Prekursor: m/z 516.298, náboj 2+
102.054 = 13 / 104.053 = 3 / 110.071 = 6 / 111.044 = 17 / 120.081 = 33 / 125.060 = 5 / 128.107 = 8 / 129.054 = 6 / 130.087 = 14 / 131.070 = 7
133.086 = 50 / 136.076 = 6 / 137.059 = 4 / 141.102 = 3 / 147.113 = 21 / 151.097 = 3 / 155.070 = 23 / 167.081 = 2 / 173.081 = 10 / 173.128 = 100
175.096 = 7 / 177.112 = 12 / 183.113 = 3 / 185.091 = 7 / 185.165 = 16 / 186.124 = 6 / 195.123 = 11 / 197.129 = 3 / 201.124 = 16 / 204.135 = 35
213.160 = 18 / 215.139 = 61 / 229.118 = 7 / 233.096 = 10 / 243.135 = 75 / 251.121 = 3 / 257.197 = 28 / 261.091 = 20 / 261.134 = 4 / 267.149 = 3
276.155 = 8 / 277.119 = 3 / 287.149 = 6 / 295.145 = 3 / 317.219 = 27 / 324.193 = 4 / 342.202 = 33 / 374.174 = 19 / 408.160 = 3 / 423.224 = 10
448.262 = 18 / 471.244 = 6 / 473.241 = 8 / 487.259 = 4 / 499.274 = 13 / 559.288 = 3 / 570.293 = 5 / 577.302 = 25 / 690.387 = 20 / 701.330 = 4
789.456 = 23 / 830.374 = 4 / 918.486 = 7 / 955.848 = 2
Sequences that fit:
1. IEVIEMLGK (90%)
Chemical formula: C46H82N10O14S
Theoretical neutral mass: 1030.5733 Da
Share of listed intensity explained: 45%
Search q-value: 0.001
Protein match: ABC transporter-like protein (TPE_2455, S6A944)
Location: 302-310
Precursor neutral mass: 1030.581 Da
Order not shown by the fragments: I1-E2
Fragment annotation:
  243.135 b2
  215.139 a2
  204.135 y2
  342.202 b3
  317.219 y3
  577.302 y5
  789.456 y7
  147.113 y1
  690.387 y6
  374.174 int IEM
  448.262 y4
  130.087 y1-NH3
  102.054 imm(E)
  473.241 int VIEM
  471.244 int EVIE
  186.124 y2-H2O
  487.259 int IEML
  324.193 b3-H2O
  559.288 y5-H2O
  104.053 imm(M)

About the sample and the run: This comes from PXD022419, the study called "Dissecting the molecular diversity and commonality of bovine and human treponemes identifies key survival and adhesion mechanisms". Recorded for this sample: organism: Treponema pedis; material: cell pellet. Digested with trypsin. Spectra from Q Exactive.